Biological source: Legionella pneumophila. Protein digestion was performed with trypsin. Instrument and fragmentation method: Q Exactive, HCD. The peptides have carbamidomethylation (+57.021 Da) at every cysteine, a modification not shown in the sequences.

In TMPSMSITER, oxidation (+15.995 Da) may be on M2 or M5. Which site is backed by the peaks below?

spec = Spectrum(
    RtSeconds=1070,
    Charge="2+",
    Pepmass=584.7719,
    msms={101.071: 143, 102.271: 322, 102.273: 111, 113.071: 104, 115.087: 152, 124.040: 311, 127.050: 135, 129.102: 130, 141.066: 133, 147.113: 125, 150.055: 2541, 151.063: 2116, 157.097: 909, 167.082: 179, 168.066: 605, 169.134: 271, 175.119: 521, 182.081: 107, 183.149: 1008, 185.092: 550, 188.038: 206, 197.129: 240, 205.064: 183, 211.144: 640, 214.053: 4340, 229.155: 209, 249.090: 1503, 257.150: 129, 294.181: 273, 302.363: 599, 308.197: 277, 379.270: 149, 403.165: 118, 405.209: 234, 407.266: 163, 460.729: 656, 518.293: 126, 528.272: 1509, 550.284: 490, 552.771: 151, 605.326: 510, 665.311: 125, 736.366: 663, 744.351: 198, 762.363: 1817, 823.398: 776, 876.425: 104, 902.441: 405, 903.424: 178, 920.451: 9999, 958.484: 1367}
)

With the modification at M2, the peptide reads TM(ox)PSMSITER. The ions b(2) at 249.090, y(7) at 823.398 and y(8) at 920.451 fit M2 and not M5.

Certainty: secure
Fragment assignments: y(1) 175.119; y(3) 405.209; y(4) 518.293; y(5) 605.326; y(6) 736.366; y(7) 823.398; y(8) 920.451; y(8)++ 460.729; b(2) 249.090; y(8)-H2O 902.441; y(8)-NH3 903.424; b(2)-CH4SO 185.092; p-CH4SO++ 552.771; int. PSMS 403.165